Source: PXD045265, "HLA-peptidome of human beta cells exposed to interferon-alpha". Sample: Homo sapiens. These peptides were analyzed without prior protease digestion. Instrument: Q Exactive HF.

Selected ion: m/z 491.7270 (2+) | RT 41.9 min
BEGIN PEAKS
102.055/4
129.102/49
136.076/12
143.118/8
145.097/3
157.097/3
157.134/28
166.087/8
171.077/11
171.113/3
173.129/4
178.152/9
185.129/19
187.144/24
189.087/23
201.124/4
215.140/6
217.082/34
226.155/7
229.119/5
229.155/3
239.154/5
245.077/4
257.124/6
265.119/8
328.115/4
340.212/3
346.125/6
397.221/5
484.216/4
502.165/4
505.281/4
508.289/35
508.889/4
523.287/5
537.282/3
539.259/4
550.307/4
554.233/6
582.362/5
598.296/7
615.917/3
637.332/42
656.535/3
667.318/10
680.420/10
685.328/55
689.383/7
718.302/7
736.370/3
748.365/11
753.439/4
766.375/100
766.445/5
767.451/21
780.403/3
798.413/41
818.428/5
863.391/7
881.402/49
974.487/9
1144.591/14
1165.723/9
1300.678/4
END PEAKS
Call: TDEESRVF (confidence 0.99)
Mods: none
Theoretical neutral mass: 981.4403 Da
Precursor mass error: -0.9 ppm
Matched intensity: 40%
Cleavages seen: 6 of 7
Protein: Bcl-2-associated transcription factor 1 (BCLAF1, Q9NYF8)
Annotated peaks:
102.055  immonium E
166.087  y1
189.087  a2
217.082  b2
328.115  b3-H2O
346.125  b3
508.289  y4
637.332  y5
718.302  b6
748.365  y6-H2O
766.375  y6
863.391  y7-H2O
881.402  y7